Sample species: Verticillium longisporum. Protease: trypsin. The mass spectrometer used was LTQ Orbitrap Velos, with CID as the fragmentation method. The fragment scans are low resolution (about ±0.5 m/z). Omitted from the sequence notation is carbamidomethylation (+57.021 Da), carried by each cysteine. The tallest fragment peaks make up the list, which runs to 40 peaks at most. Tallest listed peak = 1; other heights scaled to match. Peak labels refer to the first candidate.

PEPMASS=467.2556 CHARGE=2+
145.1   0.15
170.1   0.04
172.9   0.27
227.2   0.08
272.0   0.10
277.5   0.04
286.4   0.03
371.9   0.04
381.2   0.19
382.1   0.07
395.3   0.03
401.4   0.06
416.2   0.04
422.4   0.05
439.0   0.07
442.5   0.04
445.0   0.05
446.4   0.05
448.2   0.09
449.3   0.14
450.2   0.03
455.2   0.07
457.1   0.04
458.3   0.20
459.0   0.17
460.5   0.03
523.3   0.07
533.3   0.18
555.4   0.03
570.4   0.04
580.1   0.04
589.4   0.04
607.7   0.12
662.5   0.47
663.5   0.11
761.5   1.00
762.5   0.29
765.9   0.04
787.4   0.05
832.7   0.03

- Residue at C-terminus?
  Lysine, K.

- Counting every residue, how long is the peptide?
  Length: 8 residues.

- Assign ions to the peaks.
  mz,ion
145.1,a2
172.9,b2
272.0,b3
381.2,y6²⁺
401.4,b4
446.4,y3
458.3,precursor-H2O²⁺
533.3,y4
662.5,y5
663.5,y5 M+1
761.5,y6
762.5,y6 M+1
787.4,b7
832.7,y7

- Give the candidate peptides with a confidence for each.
  TAVESWLK (prob. 0.99)

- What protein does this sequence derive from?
  Metal resistance protein YCF1 (BN1708_004429, A0A0G4M121), residues 95 to 102 (shared; other genes: 5).

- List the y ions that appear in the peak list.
  y3, y4, y5, y6 and y7.